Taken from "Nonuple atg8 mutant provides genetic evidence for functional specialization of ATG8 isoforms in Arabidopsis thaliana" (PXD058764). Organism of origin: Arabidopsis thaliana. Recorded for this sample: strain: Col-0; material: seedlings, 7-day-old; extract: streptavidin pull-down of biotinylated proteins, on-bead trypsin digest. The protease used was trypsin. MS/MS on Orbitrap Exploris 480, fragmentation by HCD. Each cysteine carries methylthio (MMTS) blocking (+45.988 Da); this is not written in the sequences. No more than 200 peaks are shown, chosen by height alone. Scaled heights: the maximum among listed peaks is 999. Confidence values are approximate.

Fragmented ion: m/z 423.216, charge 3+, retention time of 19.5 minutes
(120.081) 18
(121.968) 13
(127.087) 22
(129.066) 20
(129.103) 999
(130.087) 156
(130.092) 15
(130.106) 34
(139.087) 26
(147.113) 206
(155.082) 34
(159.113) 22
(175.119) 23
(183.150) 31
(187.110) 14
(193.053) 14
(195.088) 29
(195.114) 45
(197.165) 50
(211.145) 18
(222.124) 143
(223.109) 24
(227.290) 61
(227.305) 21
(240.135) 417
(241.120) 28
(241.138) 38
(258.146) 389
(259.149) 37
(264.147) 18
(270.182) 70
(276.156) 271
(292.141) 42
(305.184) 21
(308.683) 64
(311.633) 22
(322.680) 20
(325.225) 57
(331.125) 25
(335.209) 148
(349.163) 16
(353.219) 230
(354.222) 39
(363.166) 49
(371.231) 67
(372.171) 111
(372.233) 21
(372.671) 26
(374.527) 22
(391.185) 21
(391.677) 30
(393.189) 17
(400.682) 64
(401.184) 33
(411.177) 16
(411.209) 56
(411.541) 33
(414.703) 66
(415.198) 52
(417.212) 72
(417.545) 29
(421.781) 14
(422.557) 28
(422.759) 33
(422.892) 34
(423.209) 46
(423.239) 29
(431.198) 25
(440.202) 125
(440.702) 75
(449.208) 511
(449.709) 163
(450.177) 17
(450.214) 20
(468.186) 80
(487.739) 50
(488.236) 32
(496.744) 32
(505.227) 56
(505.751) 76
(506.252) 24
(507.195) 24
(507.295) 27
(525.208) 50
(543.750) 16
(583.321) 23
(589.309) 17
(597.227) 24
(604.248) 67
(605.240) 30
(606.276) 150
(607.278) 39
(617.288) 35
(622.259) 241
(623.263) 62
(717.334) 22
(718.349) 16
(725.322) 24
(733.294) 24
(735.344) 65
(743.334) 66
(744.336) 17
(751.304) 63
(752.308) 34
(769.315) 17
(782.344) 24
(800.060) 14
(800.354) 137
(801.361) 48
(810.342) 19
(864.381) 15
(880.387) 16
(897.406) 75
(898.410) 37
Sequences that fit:
1. EKLPGHTNDEK, probability 99%
Formula: C53H86N16O20
Monoisotopic mass: 1266.6204 Da
Share of listed intensity explained: 75%
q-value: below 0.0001
Stretches of unproven order: E1-K2
What each peak is: 147.113 = y1; 276.156 = y2; 391.185 = y3; 505.227 = y4; 606.276 = y5; 743.334 = y6; 372.171 = y6^2; 800.354 = y7; 400.682 = y7^2; 897.406 = y8; 449.208 = y8^2; 505.751 = y9^2; 258.146 = b2; 371.231 = b3; 496.744 = b9^2; 129.103 = y1-18; 130.087 = y1-17; 725.322 = y6-18; 363.166 = y6-18^2; 782.344 = y7-18; 391.677 = y7-18^2; 880.387 = y8-17; 440.202 = y8-18^2; 240.135 = b2-18; 241.120 = b2-17; 353.219 = b3-18; 507.295 = b5-18; 322.680 = b6-18^2; 487.739 = b9-18^2; 417.212 = p-18^3; 127.087 = internal PG-28; 155.082 = internal PG; 183.150 = internal LP-28; 195.088 = internal GH; 211.145 = internal LP; 292.141 = internal PGH; 331.125 = internal TND; 393.189 = internal PGHT; 468.186 = internal HTND; 622.259 = internal PGHTND; 130.106 = y1-18+i; 241.138 = b2-18+i; 259.149 = b2+i; 354.222 = b3-18+i; 372.233 = b3+i; 372.671 = y6^2+i; 401.184 = y7^2+i; 417.545 = p-18^3+i; 440.702 = y8-18^2+i; 449.709 = y8^2+i; 450.214 = y8^2+2i; 488.236 = b9-18^2+i; 506.252 = y9^2+i; 607.278 = y5+i; 623.263 = internal PGHTND+i; 744.336 = y6+i; 801.361 = y7+i; 898.410 = y8+i